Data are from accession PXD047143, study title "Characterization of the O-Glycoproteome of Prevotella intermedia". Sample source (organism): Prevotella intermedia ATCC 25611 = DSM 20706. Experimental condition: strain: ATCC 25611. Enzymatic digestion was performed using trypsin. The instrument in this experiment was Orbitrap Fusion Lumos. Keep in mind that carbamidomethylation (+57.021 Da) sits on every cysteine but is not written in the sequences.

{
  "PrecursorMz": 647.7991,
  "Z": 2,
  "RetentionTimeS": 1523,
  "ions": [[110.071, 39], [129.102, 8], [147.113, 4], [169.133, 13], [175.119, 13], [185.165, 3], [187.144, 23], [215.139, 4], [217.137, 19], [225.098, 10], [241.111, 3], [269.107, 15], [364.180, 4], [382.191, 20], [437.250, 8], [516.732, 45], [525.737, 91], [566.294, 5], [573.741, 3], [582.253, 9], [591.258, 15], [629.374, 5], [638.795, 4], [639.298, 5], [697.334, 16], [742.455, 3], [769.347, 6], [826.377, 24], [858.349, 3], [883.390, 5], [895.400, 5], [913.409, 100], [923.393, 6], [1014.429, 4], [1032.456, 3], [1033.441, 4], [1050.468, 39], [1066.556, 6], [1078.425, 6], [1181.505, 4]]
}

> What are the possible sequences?
IMHSEMEYVR
Confidence: 99%

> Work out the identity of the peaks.
immonium H 110.07 | y1 175.12 | a2 217.14 | internal-HS 225.10 | internal-MH-28 241.11 | internal-MH 269.11 | b3-18 364.18 | b3 382.19 | y3 437.25 | y8-18^2+ 516.73 | y8^2+ 525.74 | y4 566.29 | y9-18^2+ 582.25 | y9^2+ 591.26 | precursor-18^2+ 638.80 | precursor-18^2+ isotope 639.30 | y5 697.33 | y6 826.38 | b7 858.35 | y7-18 895.40 | y7 913.41 | y8-18 1032.46 | y8-17 1033.44 | y8 1050.47 | y9 1181.51

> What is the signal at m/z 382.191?
At m/z 382.191: b3, corresponding to the first 3 residues (IMH), charge 1+.

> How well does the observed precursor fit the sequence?
The mass error is -0.7 ppm, as the calculated m/z is 647.7996.